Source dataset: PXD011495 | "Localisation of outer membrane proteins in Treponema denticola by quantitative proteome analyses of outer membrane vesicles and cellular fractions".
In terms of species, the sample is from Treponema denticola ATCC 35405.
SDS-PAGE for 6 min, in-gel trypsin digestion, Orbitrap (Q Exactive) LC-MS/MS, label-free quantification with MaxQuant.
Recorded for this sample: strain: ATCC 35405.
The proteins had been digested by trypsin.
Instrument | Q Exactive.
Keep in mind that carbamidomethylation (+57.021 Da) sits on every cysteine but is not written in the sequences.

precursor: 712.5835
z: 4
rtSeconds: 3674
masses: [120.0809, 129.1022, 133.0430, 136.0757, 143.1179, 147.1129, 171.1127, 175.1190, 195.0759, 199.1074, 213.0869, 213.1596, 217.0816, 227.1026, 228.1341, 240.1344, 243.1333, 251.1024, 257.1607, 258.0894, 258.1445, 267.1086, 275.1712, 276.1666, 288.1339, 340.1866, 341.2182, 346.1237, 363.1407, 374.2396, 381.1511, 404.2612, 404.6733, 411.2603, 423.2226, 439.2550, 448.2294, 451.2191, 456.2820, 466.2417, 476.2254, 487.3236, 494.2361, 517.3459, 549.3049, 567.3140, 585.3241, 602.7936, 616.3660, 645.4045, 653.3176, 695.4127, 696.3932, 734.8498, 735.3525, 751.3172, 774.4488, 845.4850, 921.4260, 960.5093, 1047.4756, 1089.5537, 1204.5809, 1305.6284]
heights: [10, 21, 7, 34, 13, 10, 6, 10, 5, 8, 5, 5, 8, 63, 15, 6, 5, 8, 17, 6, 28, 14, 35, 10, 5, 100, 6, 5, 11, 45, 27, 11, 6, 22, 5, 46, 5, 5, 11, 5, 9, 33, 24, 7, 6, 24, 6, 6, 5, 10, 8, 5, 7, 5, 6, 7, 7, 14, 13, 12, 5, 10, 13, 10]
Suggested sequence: EHNIPCLGIETDYTDEDAEQLKTR 99%
Modifications: only the fixed ones
Molecular formula: C119H187N33O46S
Calculated mass: 2846.3029 Da
Intensity explained: 32%
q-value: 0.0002
From protein: (R)-2-hydroxyglutaryl-CoA dehydratase, beta subunit, putative (TDE_0389, Q73QQ4)
Organism: Treponema denticola
Precursor neutral mass: 2846.305 Da
Order taken from the database: E1-H2, P5-C6, L7-G8, I9-D12
Fragment assignments: {"imm. Y": 136.0757, "b3": 381.1511, "b4": 494.2361, "y7": 845.4850, "b2": 267.1086, "y10": 1204.5809, "b8": 921.4260, "y8": 960.5093, "b3-H2O": 363.1407, "y3": 404.2612, "y2": 276.1666, "y11": 1305.6284, "y1": 175.1190, "y5": 645.4045, "y9": 1089.5537, "b4-H2O": 476.2254, "y11²⁺": 653.3176, "y4": 517.3459, "imm. C(cam)": 133.0430, "y6": 774.4488, "b6": 751.3172, "y10²⁺": 602.7936, "y12²⁺ M+1": 735.3525, "internal-ETD": 346.1237, "y12²⁺": 734.8498, "a4": 466.2417}